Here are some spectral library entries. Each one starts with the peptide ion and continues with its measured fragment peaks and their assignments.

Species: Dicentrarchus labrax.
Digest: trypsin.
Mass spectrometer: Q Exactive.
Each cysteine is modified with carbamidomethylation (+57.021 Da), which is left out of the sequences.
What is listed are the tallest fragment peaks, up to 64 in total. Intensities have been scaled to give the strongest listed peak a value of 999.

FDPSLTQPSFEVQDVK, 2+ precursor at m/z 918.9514
129.102:89 [y1-H2O] 130.086:65 [y1-NH3] 136.076:93 147.113:141 [y1] 157.097:75 [internal PS-CO] 159.092:55 167.082:266 [internal PS-H2O] 175.119:48
185.092:304 [internal PS] 197.128:59 [internal LT-H2O] 201.123:59 [internal SL] 209.092:52 213.087:71 [internal DP] 215.139:55 [internal LT] 230.113:66 [internal TQ] 235.108:76 [a2]
244.093:48 [internal QD] 246.181:116 [y2] 263.102:122 [b2] 280.166:347 [internal PSL-H2O] 282.108:67 [internal DPS-H2O] 284.161:46 298.176:144 [internal PSL] 300.119:65 [internal DPS]
361.208:72 [y3] 381.214:217 395.194:75 399.225:86 [internal PSLT] 416.251:53 429.177:50 [b4-H2O] 438.235:64 439.144:72
442.735:50 461.204:138 [internal PSFE] 489.267:162 [y4] 491.264:54 509.271:57 527.283:170 [internal PSLTQ] 532.276:109 [a5] 542.262:129 [b5-H2O]
560.271:235 [b5] 568.189:117 588.336:160 [y5] 612.336:50 643.311:81 [b6-H2O] 688.332:90 [internal PSFEVQ] 717.381:50 [y6] 771.369:57 [b7-H2O]
779.396:67 [y14-NH3 2+] 785.344:55 789.380:118 [b7] 797.322:45 803.356:120 864.447:60 [y7] 902.423:103 1022.494:165
1030.519:58 [y9-H2O] 1048.531:999 [y9] 1049.643:58 1159.568:150 [y10-NH3] 1176.589:77 [y10] 1181.545:64 1277.632:254 [y11] 1767.017:46
Match confidence: 99%